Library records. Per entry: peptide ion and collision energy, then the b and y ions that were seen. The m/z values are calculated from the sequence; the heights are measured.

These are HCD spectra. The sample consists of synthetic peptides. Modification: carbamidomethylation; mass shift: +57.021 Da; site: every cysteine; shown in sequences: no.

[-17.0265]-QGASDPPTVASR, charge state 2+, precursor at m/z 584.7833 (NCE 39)
(169.061 3) b2|(175.119 11) y1|(240.098 10) b3|(262.151 7) y2|(315.682 31) y6++|(327.130 7) b4|(333.188 20) y3|(364.208 45) y7++|(432.257 15) y4|(442.157 3) b5|
(533.304 19) y5|(539.210 1) b6|(630.357 70) y6|(727.410 100) y7|(737.310 2) b8|(842.437 2) y8

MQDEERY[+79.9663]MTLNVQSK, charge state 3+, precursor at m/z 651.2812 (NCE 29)
(147.113 6) y1|(234.145 14) y2|(260.106 18) b2|(362.203 10) y3|(375.133 5) b3|(461.272 7) y4|(516.678 11) b7++|(575.315 33) y5|(582.198 2) b8++|(632.722 5) b9++|
(633.218 1) b5|(660.312 6) y10++|(688.399 12) y6|(724.834 7) y11++|(746.286 2) b11++|(789.446 10) y7|(795.820 1) b12++|(846.869 100) y13++|(903.365 9) b14++|(910.898 7) y14++|
(1032.349 3) b7|(1163.390 2) b8|(1264.437 1) b9

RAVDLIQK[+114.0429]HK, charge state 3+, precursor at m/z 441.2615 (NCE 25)
(147.113 6) y1|(263.658 3) y3++|(284.172 14) y2|(327.214 2) b3|(327.688 8) y4++|(334.708 2) b6++|(384.230 9) y5++|(440.772 28) y6++|(442.241 64) b4|(519.806 2) b8++|
(526.310 27) y3|(555.325 100) b5|(588.336 7) b9++|(654.368 45) y4|(668.409 22) b6|(767.452 6) y5|(796.468 4) b7

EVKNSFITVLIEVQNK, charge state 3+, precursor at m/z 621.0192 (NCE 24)
(147.113 3) y1|(229.118 7) b2|(261.156 12) y2|(365.708 11) y6++|(389.214 10) y3|(422.250 4) y7++|(460.248 21) b8++|(488.283 27) y4|(509.782 24) b9++|(566.324 25) b10++|
(617.325 66) y5|(622.866 8) b11++|(705.357 11) b6|(730.409 100) y6|(818.441 11) b7|(843.493 75) y7|(919.488 19) b8|(942.562 19) y8|(1018.557 22) b9|(1043.609 17) y9|
(1131.641 11) b10

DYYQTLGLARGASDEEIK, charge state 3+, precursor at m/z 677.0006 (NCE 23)
(260.197 2) y2|(279.098 34) b2|(442.161 13) b3|(502.754 1) y9++|(518.282 1) y4|(538.273 7) y10++|(570.219 3) b4|(594.815 8) y11++|(623.325 45) y12++|(679.867 23) y13++|
(720.341 1) y6|(730.391 76) y14++|(784.351 3) b6|(794.420 75) y15++|(841.373 1) b7|(848.400 3) y8|(875.952 100) y16++

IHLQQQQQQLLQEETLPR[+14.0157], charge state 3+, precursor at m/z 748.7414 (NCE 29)
(189.135 6) y1|(251.150 14) b2|(286.187 45) y2|(310.679 2) b5++|(364.234 10) b3|(374.709 2) b6++|(399.271 17) y3|(438.738 13) b7++|(443.735 6) y7++|(492.293 19) b4|
(500.319 29) y4|(502.767 32) b8++|(566.797 79) b9++|(620.352 18) b5|(623.339 56) b10++|(629.362 45) y5|(679.881 7) b11++|(743.910 3) b12++|(748.410 36) b6|(758.404 77) y6|
(808.431 2) b13++|(876.469 32) b7|(886.463 100) y7|(999.547 70) y8|(1004.527 22) b8|(1112.631 27) y9|(1132.586 28) b9|(1240.690 8) y10|(1245.670 21) b10|(1358.754 13) b11|
(1368.748 2) y11

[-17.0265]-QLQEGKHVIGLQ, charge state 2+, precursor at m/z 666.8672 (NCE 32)
(147.076 100) y1|(225.123 8) b2|(260.160 18) y2|(317.182 15) y3|(353.182 32) b3|(402.704 14) b7++|(430.266 10) y4|(452.238 12) b8++|(482.225 5) b4|(508.780 5) b9++|
(537.291 20) b10++|(593.833 8) b11++|(804.400 13) b7|(851.510 11) y8|(903.468 37) b8|(980.552 8) y9|(1016.552 30) b9|(1186.658 17) b11

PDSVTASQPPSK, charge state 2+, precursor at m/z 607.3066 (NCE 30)
(147.113 6) y1|(213.087 42) b2|(234.145 3) y2|(300.119 40) b3|(331.198 9) y3|(399.187 16) b4|(428.250 91) y4|(457.751 1) y9++|(500.235 6) b5|(556.309 5) y5|
(571.272 5) b6|(643.341 27) y6|(658.304 2) b7|(714.378 35) y7|(786.363 7) b8|(815.426 100) y8|(914.494 18) y9|(1001.526 41) y10|(1116.553 28) y11

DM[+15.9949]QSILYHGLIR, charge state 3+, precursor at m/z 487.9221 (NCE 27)
(175.119 14) y1|(263.070 42) b2|(288.203 3) y2|(298.187 31) y5++|(379.719 24) y6++|(391.128 10) b3|(401.287 4) y3|(436.261 53) y7++|(458.309 54) y4|(478.160 4) b4|
(492.803 29) y8++|(536.319 100) y9++|(591.244 1) b5|(595.367 40) y5|(600.348 71) y10++|(704.328 1) b6|(758.431 32) y6|(871.515 21) y7|(984.599 6) y8|(1071.631 3) y9

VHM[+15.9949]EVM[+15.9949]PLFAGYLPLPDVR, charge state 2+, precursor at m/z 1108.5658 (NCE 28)
(175.119 12) y1|(237.135 40) b2|(274.187 56) y2|(384.170 21) b3|(486.267 44) y4|(513.213 24) b4|(599.351 4) y5|(612.281 52) b5|(696.404 100) y6|(759.316 71) b6|
(802.929 1) y14++|(809.488 23) y7|(916.984 4) y16++|(969.453 14) b8|(972.551 8) y8|(990.502 12) y17++|(1029.573 34) y9|(1059.031 26) y18++|(1100.610 30) y10|(1116.522 14) b9|
(1187.559 15) b10|(1244.580 2) b11|(1247.678 23) y11|(1360.762 3) y12|(1407.644 9) b12|(1457.815 67) y13|(1520.728 18) b13|(1604.850 19) y14|(1703.919 4) y15|(1730.865 4) b15|
(1832.962 2) y16|(1942.944 1) b17